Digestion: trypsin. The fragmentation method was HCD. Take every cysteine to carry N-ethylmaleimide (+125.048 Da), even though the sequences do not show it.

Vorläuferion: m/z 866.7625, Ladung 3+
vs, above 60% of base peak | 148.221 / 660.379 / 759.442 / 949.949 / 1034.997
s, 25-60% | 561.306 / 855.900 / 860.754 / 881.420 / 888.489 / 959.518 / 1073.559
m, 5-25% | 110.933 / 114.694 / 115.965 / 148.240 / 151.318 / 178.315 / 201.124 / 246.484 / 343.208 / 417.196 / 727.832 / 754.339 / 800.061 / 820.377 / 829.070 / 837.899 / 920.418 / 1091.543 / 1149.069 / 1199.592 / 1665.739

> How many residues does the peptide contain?
The peptide is 25 residues long.

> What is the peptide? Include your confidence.
LSTDLGIHSDGEQTANAEVVNSGRK (high, 99%)

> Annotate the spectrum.
- b2, 201.12
- y3-NH3, 343.21
- b4, 417.20
- y5, 561.31
- y6, 660.38
- b14(2+), 727.83
- y7, 759.44
- b16(2+), 820.38
- y24(3+), 829.07
- y16(2+), 837.90
- b17(2+), 855.90
- p-H2O(3+), 860.75
- y17(2+), 881.42
- y8, 888.49
- b18(2+), 920.42
- y18(2+), 949.95
- y9, 959.52
- y20(2+), 1035.00
- y10, 1073.56
- y21(2+), 1091.54
- y22(2+), 1149.07
- y23(2+), 1199.59